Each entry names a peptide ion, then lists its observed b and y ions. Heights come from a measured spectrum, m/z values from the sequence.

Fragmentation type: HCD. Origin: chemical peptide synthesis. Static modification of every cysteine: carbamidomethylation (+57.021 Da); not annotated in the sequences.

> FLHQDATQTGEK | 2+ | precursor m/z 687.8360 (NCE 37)
147.1128   47% y(1)
261.1598   4% b(2)
276.1554   13% y(2)
333.1768   49% y(3)
398.2187   84% b(3)
407.1981   4% b(7)^2
434.2245   69% y(4)
489.2303   1% y(9)^2
526.2772   9% b(4)
557.7598   100% y(10)^2
562.2831   16% y(5)
614.3018   8% y(11)^2
641.3042   11% b(5)
663.3308   25% y(6)
712.3413   12% b(6)
734.3679   41% y(7)
813.3890   11% b(7)
849.3948   78% y(8)
941.4476   8% b(8)
977.4534   66% y(9)
1099.5167   1% b(10)
1114.5123   23% y(10)

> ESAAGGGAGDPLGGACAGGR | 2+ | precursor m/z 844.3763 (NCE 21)
175.1190   3% y(1)
217.0819   1% b(2)
232.1404   3% y(2)
288.1190   8% b(3)
289.1619   15% y(3)
359.1561   10% b(4)
360.1990   9% y(4)
416.1776   6% b(5)
458.2269   2% y(10)^2
473.1991   6% b(6)
520.2296   14% y(5)
530.2205   7% b(7)
591.2668   6% y(6)
601.2576   20% b(8)
608.2804   6% y(14)^2
636.7911   11% y(15)^2
648.2882   16% y(7)
658.2791   5% b(9)
665.3019   25% y(16)^2
700.8204   27% y(17)^2
705.3097   46% y(8)
736.3390   24% y(18)^2
773.3060   45% b(10)
779.8550   4% y(19)^2
818.3937   5% y(9)
870.3588   1% b(11)
915.4465   100% y(10)
983.4429   14% b(12)
1030.4735   13% y(11)
1040.4644   5% b(13)
1087.4949   39% y(12)
1097.4858   1% b(14)
1158.5320   12% y(13)
1168.5229   4% b(15)
1215.5535   13% y(14)
1272.5750   13% y(15)
1328.5536   2% b(16)
1329.5964   20% y(16)
1399.5907   4% b(17)
1400.6335   5% y(17)
1456.6122   1% b(18)

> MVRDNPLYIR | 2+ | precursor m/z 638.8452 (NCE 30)
175.1190   100% y(1)
231.1162   17% b(2)
288.2030   9% y(2)
357.1736   23% b(6)^2
387.2173   17% b(3)
413.7156   8% b(7)^2
451.2664   8% y(3)
495.2473   7% b(8)^2
502.2442   48% b(4)
523.7907   9% y(8)^2
573.3250   5% y(9)^2
616.2872   24% b(5)
661.4032   35% y(5)
775.4461   68% y(6)
826.4240   45% b(7)
890.4730   38% y(7)
989.4873   62% b(8)
1102.5714   57% b(9)

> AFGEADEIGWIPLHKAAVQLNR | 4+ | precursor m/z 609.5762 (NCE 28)
175.1190   1% y(1)
219.1128   17% b(2)
276.1343   4% b(3)
289.1619   1% y(2)
402.2459   1% y(3)
405.1768   4% b(4)
416.2508   17% y(11)^3
450.2747   2% y(8)^2
453.9455   2% y(12)^3
476.2140   1% b(5)
515.9719   1% y(13)^3
518.8041   10% y(9)^2
530.3045   3% y(4)
534.9791   5% y(14)^3
572.6738   3% y(15)^3
575.3462   3% y(10)^2
591.2409   2% b(6)
615.6880   1% y(16)^3
623.8726   100% y(11)^2
629.3729   2% y(5)
654.0303   3% y(17)^3
677.7094   8% y(18)^3
680.4146   20% y(12)^2
700.4100   3% y(6)
720.2835   5% b(7)
720.7235   1% y(19)^3
739.7307   23% y(20)^3
771.4471   5% y(7)
773.4543   13% y(13)^2
788.7535   2% y(21)^3
801.9650   62% y(14)^2
833.3676   1% b(8)
858.5070   14% y(15)^2
890.3890   4% b(9)
899.5421   3% y(8)
923.0283   4% y(16)^2
980.5418   4% y(17)^2
1016.0604   4% y(18)^2
1036.6011   1% y(9)
1076.4684   4% b(10)
1246.7379   2% y(11)

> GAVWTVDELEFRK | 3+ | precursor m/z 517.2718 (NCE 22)
129.0659   5% b(2)
147.1128   1% y(1)
225.6448   1% y(3)^2
228.1343   12% b(3)
303.2139   1% y(2)
346.7081   1% y(5)^2
411.2294   1% y(6)^2
414.2136   3% b(4)
450.2823   1% y(3)
468.7429   2% y(7)^2
515.2612   1% b(5)
518.2771   13% y(8)^2
568.8010   42% y(9)^2
579.3250   1% y(4)
661.8406   100% y(10)^2
692.4090   1% y(5)
711.3748   23% y(11)^2
746.8934   1% y(12)^2
821.4516   1% y(6)
936.4785   1% y(7)
1035.5470   1% y(8)
1136.5946   1% y(9)

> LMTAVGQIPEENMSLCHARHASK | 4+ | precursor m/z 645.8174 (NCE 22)
147.1128   2% y(1)
245.1318   7% b(2)
516.2850   5% b(5)
583.7960   2% y(10)^2
589.6069   58% y(15)^3
627.3016   7% y(16)^3
688.9949   3% y(18)^3
701.3651   19% b(7)
722.0177   6% y(19)^3
770.8590   3% y(13)^2
779.3793   17% y(21)^3
814.4492   5% b(8)
835.3803   5% y(14)^2
883.9067   100% y(15)^2
940.4487   6% y(16)^2
1032.9888   4% y(18)^2

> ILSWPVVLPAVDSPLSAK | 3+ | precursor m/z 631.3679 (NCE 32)
147.1128   6% y(1)
227.1754   19% b(2)
258.1630   2% y(5)^2
305.1819   4% y(3)
314.2074   7% b(3)
418.2660   2% y(4)
492.7717   62% y(10)^2
500.2867   5% b(4)
515.3188   19% y(5)
549.3137   7% y(11)^2
597.3395   5% b(5)
602.3508   16% y(6)
696.4079   14% b(6)
696.9085   6% y(14)^2
717.3777   28% y(7)
795.4763   14% b(7)
816.4462   28% y(8)
887.4833   20% y(9)
908.5604   5% b(8)
984.5360   100% y(10)
1076.6503   2% b(10)
1097.6201   11% y(11)
1196.6885   7% y(12)
1392.8097   2% y(14)